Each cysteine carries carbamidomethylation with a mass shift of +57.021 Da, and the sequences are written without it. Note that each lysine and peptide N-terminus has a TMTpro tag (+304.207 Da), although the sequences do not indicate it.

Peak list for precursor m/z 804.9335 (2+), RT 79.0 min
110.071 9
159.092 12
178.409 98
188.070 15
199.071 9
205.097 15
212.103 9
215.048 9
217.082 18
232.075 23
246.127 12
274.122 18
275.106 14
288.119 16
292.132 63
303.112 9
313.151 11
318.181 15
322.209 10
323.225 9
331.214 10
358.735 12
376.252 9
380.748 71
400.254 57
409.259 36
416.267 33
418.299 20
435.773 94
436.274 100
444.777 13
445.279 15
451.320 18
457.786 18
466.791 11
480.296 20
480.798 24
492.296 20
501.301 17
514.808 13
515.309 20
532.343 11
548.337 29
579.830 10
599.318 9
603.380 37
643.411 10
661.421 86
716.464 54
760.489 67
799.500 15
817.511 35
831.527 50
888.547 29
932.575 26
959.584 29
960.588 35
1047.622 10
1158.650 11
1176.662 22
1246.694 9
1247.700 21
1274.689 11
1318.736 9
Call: INALTAASEAACL
Confidence in the match: 0.99
Alternatives: none close
Modified residues: only the fixed ones; Calculated mass: 1607.8513 Da; Bond coverage: 9 of 12; Protein: T-complex protein 1 subunit eta (CCT7, Q99832); Measured neutral mass: 1607.852 Da; Specificity: one end was not made by the enzyme; Stretches of unproven order: S8-A10, C12-L13
Annotated peaks:
  292.132 y2
  418.299 b1
  532.343 b2
  603.380 b3
  716.464 b4
  817.511 b5
  888.547 b6
  959.584 b7
  1246.694 b10
  274.122 y2-18
  799.500 b5-18
  288.119 int(ASE)
  303.112 int(AAC)
  960.588 b7 iso1

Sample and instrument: The sample was sourced from Homo sapiens. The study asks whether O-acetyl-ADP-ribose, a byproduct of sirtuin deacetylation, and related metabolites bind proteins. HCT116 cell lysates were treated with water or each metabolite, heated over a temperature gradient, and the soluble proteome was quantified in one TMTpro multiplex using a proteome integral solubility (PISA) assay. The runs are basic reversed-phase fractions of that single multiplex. Sample conditions: strain: HCT116; material: cell lysate; extract: soluble fraction after 48-58 °C heat gradient; multiplexed treatments: water control, O-acetyl-ADP-ribose, ADP-ribose, nicotinamide, NAD, AMP (1 mM each). The digesting enzyme was trypsin. Fragmentation: HCD; instrument: Orbitrap Fusion Lumos.